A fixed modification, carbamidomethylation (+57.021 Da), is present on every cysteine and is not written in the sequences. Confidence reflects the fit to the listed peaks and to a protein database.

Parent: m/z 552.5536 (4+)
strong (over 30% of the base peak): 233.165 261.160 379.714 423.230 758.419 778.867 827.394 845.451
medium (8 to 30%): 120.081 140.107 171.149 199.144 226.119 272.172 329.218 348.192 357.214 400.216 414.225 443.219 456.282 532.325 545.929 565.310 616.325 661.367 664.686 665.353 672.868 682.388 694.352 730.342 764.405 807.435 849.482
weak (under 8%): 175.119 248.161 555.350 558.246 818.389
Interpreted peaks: 248.161 y2 +TK | 616.325 y10++ | 672.868 y11++ +I | 199.144 b2 +VV | 764.405 b7 | 171.149 a2 | 400.216 internal SNVV
Top candidate: VVQHSNVVINLIGRDWETK - 90%
Modified residues: none
Chemical formula: C98H159N29O29
Intensity explained: 12%
Bonds covered: 5 of 18
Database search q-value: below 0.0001
Protein: NADH dehydrogenase [ubiquinone] 1 alpha subcomplex subunit 9, mitochondrial (NDUFA9, Q16795)
Organism: Homo sapiens
Probable co-eluting peptide: FLSPEFIPR/2 at m/z 553.31, with 175.119 y1 | 261.160 b2 | 272.172 y2 | 348.192 b3 | 532.325 y4 | 661.367 y5 | 758.419 y6 | 845.451 y7

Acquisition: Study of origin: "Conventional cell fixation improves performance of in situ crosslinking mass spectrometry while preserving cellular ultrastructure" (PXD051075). The study covers Escherichia coli and Homo sapiens. The sample: strain: A549; material: cells; treatment: 4% formaldehyde fixation; dose: 1 mM labeling reagent; time: 30 min labeling; medium: Ham's F-12K with 10% FBS. The proteins underwent trypsin digestion. The instrument in this experiment was Orbitrap Eclipse; ions were fragmented by HCD.